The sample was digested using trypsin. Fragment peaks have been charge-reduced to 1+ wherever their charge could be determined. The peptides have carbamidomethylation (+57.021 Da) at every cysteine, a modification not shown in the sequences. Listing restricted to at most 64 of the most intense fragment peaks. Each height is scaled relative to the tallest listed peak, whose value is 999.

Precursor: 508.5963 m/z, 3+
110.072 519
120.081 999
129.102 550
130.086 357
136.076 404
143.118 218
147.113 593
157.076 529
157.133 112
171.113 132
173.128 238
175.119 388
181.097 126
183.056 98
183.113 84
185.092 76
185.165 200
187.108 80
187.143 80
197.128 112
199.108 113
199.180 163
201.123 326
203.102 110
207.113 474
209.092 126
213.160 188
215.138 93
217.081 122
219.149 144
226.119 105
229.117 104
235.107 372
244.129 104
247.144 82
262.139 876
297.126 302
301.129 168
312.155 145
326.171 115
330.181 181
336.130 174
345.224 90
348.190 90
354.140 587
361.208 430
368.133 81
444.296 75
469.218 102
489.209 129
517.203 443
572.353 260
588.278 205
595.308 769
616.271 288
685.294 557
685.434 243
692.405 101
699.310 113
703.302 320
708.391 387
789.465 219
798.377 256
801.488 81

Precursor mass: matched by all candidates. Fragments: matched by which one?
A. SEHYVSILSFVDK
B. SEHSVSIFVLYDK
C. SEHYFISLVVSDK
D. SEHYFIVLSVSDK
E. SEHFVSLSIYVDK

SEHYVSILSFVDK, candidate A. The counts of b and y ions that match are 10 for A, 4 for B, 5 for C, 5 for D and 5 for E.

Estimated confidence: secure
Fragment ions:
y1	147.113
y2	262.139
y3	361.208
y5	595.308
y6	708.391
b2	217.081
b3	354.140
b4	517.203
b5	616.271
b6	703.302
y1-H2O	129.102
y1-NH3	130.086
y2-H2O	244.129
b3-H2O	336.130
b6-H2O	685.294
b7-H2O	798.377
a4	489.209
a5	588.278
SI-CO internal	173.128
SI-H2O internal	183.113
VS internal	187.108
SI internal	201.123
SF-CO internal	207.113
FV-CO internal	219.149
SF internal	235.107
FV internal	247.144
HY internal	301.129
LSF-H2O internal	330.181
LSF internal	348.190
Imm-H	110.072
Imm-F	120.081
Imm-Y	136.076